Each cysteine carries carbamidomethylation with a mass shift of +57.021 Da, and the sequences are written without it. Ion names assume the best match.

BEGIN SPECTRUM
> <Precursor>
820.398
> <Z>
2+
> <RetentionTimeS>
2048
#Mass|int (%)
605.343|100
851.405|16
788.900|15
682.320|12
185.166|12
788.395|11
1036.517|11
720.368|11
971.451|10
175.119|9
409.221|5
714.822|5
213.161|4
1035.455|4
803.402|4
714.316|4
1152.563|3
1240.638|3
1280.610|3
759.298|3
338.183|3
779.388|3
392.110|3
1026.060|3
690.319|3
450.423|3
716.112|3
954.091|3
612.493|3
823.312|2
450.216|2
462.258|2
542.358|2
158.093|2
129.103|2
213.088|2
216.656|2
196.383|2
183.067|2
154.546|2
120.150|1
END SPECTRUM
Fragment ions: {"y1": 175.119, "y2": 338.183, "y3": 409.221, "y5": 605.343, "y6": 720.368, "y7": 851.405, "y9": 1036.517, "y11": 1280.610, "y12^2": 714.316, "b2": 213.161, "b9": 1035.455, "y1-NH3": 158.093, "y12-CH4SO^2": 682.320, "b9-CH4SO": 971.451, "a2": 185.166, "p-CH4SO^2": 788.395, "int. DP": 213.088, "y12^2 13C": 714.822, "p-CH4SO^2 13C": 788.900}
Plausible peptides:
1. LVM(ox)EDGKMDPVAYR (prob. 0.99)
PTMs: oxidation on M3 | Chemical formula: C70H114N18O23S2 | Calculated mass: 1638.7746 Da | Share of listed intensity explained: 81% | Backbone bonds with an ion: 9 of 13 | Protein's organism: Homo sapiens | Residues the ladder does not order: L1-V2, E4-D5, G6-K7, P10-V11

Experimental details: Sample: Homo sapiens. Digestion was done with trypsin. Fragmentation | HCD.